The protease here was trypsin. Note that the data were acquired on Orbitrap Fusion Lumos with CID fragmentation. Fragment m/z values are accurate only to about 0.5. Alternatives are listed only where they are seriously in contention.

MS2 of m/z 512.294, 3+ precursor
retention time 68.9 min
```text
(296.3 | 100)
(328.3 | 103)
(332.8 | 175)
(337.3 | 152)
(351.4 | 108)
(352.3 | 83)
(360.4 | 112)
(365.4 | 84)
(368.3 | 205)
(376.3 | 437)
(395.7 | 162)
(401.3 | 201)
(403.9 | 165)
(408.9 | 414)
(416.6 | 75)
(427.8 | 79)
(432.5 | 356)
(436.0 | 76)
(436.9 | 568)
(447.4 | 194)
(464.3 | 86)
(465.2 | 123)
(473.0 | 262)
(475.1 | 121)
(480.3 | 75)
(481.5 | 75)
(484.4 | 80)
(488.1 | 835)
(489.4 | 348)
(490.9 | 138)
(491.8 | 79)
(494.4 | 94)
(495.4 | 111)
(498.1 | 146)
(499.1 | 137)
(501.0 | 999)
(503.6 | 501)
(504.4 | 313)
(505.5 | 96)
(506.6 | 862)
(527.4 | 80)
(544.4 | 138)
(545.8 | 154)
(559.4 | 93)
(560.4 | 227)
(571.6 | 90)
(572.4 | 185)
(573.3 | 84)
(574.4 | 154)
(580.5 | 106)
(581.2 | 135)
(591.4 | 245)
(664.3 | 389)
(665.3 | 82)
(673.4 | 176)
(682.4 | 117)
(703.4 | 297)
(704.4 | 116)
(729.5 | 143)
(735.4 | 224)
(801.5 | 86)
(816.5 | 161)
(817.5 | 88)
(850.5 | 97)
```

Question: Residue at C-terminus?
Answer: K = lysine.

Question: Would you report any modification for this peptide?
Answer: Yes, it carries a TMT 6/10/11-plex tag on the N-terminus and a TMT 6/10/11-plex tag on K9.

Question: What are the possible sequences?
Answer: {"[TMT6plex]-ENVMLQSQK[TMT6plex]": "99%"}

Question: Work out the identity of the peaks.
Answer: 376.3 -> y1+; 504.4 -> y2+; 591.4 -> y3+; 360.4 -> y4++; 416.6 -> y5++; 572.4 -> b3+; 703.4 -> b4+; 816.5 -> b5+; 408.9 -> b5++; 473.0 -> b6++; 574.4 -> y3-NH3+; 544.4 -> a3+; 506.6 -> precursor-H2O+++; 505.5 -> y2+ 13C; 573.3 -> b3+ 13C; 704.4 -> b4+ 13C; 817.5 -> b5+ 13C

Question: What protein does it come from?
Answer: ETS-related transcription factor Elf-1 (ELF1, P32519), residues 482 to 490.

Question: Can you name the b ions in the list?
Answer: b3, b4, b5 and b6.